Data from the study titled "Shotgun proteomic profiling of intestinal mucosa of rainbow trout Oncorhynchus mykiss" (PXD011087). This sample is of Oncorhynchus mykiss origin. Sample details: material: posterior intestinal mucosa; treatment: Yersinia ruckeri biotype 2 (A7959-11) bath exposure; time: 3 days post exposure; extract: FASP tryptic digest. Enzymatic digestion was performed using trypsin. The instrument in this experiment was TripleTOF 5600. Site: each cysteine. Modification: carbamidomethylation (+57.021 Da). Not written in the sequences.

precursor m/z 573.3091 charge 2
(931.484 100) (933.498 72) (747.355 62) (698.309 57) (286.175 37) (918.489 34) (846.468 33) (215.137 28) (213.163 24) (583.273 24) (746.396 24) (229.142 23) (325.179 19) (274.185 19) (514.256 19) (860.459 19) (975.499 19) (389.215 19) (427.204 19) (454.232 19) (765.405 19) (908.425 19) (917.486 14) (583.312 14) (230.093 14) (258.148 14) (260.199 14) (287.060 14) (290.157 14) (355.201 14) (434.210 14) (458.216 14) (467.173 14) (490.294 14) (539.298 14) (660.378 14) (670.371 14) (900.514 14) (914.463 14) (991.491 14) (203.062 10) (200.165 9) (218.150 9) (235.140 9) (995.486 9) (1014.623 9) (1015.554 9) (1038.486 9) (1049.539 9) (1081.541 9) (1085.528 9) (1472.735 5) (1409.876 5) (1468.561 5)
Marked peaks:
y2 +VR 274.19
y3 +D 389.22
y7 747.36
y8 +L 860.46
y9 +A 931.48
b2 +TI 215.14
b3 +A 286.18
y9-NH3 914.46
Possible identities:
#1 TIALSGVDDVR [near certain, 98%]
PTMs: none
Theoretical neutral mass: 1144.6088 Da
Error: -4.5 ppm
Explained intensity: 28%
Backbone bonds with an ion: 5 of 10
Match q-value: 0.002
Stretches of unproven order: T1-I2, S5-D8, V10-R11